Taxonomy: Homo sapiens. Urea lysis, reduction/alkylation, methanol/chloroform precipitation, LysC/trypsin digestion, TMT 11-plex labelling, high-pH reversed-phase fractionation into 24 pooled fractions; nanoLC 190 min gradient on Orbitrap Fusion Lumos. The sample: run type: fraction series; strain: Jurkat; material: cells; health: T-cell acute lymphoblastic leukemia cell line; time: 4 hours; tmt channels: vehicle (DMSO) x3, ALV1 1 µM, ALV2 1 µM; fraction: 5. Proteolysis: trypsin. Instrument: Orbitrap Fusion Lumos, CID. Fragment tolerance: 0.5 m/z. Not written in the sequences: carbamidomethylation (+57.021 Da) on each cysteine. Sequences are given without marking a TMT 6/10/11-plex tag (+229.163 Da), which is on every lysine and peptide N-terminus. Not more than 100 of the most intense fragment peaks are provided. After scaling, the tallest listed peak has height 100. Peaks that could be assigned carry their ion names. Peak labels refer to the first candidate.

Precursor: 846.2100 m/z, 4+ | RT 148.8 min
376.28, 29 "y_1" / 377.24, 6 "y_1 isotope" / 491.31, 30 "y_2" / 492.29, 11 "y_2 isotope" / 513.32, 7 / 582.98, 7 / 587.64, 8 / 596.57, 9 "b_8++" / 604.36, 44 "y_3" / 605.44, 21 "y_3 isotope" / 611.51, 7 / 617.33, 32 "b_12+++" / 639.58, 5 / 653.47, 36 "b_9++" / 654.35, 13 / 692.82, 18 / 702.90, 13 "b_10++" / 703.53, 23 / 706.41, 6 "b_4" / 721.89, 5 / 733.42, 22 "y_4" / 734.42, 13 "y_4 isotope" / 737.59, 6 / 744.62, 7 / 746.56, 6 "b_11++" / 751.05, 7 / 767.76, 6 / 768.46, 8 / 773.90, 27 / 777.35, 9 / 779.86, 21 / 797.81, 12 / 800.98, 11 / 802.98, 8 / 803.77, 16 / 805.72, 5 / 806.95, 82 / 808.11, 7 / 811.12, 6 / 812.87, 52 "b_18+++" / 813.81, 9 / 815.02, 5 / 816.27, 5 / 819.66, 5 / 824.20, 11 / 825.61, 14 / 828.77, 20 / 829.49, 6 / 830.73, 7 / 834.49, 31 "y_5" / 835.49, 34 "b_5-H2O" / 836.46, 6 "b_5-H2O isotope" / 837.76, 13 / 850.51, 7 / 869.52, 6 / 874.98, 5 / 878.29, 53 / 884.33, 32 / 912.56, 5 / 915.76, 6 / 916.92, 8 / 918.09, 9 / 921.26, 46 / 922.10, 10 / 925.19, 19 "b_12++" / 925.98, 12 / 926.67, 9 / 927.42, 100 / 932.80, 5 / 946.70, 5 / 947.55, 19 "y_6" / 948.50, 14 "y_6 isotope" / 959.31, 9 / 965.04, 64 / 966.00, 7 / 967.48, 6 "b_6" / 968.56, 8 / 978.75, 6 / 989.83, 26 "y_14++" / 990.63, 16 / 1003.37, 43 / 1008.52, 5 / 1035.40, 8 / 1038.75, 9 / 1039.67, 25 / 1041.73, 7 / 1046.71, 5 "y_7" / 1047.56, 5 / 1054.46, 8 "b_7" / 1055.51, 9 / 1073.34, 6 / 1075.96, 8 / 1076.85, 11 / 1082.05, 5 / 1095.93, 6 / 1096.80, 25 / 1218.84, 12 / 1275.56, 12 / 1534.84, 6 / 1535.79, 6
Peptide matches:
- ESIFFNSHNVSKPESSSVLTELDK, probability 0.99
Modifications: only the fixed ones
Calculated mass: 3380.8072 Da
Mass error: +1.1 ppm
Matched intensity: 32%
Bond coverage: 15 of 23
Source protein: Inositol-tetrakisphosphate 1-kinase (ITPK1, Q13572)
Organism: Homo sapiens
Neutral mass: 3380.811 Da